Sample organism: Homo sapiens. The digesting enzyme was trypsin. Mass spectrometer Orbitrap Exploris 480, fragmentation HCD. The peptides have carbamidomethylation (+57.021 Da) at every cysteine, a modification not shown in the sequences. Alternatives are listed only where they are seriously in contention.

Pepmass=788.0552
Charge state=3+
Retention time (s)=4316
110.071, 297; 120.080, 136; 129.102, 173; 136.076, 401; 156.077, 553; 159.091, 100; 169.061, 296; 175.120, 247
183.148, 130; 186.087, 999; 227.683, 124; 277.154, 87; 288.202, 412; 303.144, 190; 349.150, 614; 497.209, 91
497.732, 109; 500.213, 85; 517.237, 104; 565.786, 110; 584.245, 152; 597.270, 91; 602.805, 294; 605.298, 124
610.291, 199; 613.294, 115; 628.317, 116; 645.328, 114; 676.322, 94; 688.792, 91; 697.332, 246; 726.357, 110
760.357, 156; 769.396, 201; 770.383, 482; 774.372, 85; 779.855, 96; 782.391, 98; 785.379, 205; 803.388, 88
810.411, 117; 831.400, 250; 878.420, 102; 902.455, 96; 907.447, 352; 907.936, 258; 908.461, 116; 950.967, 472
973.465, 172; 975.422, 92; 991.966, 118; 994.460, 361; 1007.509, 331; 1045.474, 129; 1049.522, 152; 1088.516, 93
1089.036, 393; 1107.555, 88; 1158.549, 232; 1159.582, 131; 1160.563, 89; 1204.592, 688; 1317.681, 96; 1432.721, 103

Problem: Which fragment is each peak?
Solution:
y1+ +H: 156.077
y2+ +F: 303.144
y4+ +DV: 517.237
y5+ +K: 645.328
y6+ +D: 760.357
y7+ +A: 831.400
y8+ +Y: 994.460
y8++: 497.732
y9+ +I: 1107.555
y10+ +P: 1204.592
y10++: 602.805
y11+ +I: 1317.681
y12+ +D: 1432.721
y13++ +H: 785.379
y15++ +PF: 907.447
y16++ +S: 950.967
y17++ +I: 1007.509
y18++ +Y: 1089.036
y18+++: 726.357
b2+ +GQ: 186.087
b3+ +Y: 349.150
b9+: 1045.474
b10+ +I: 1158.549
b11++ +P: 628.317
b2-NH3+: 169.061
parent-NH3+++: 782.391
int YI: 277.154
Imm-H: 110.071
Imm-F: 120.080
Imm-Y: 136.076

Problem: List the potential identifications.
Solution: GQYISPFHDIPIYADKDVFH
Confidence in the match: high, 99%